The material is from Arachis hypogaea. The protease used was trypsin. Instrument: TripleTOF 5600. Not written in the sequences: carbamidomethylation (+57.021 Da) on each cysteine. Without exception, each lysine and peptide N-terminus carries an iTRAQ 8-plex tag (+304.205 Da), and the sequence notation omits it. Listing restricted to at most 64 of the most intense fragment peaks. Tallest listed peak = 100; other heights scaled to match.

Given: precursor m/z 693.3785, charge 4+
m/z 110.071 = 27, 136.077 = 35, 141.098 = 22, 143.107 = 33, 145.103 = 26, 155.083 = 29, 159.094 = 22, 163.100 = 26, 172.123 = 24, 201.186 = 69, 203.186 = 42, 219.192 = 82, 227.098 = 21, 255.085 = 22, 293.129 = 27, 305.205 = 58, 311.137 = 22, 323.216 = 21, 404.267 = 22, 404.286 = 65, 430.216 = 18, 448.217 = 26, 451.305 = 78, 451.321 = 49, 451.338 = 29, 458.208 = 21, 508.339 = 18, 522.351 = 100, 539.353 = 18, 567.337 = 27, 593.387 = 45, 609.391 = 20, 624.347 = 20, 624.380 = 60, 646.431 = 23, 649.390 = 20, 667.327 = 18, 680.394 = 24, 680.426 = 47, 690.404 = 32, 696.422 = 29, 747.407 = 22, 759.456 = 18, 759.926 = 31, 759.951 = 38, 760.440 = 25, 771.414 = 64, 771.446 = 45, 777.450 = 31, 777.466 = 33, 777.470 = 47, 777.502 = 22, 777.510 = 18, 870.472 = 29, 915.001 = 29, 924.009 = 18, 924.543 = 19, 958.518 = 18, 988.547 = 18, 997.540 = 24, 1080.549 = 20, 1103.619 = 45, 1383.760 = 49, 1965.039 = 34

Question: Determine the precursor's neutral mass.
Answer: 2769.485 Da. Working: subtract the proton mass 1.00728 from the m/z, then multiply by 4.

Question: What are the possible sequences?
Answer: VYGFVSEKPGSSFPSAAK
How sure: 0.99

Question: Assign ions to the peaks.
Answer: 136.077 [imm. Y], 404.286 [b1], 451.321 [y1], 522.351 [y2], 539.353 [a2], 567.337 [b2], 593.387 [y3], 680.426 [y4], 759.456 [y5-18], 759.951 [b8(2+)], 760.440 [y5-17], 771.446 [b4], 777.470 [y5], 915.001 [b12-18(2+)], 924.009 [b12(2+)], 924.543 [y6], 988.547 [b13-18(2+)], 997.540 [b13(2+)]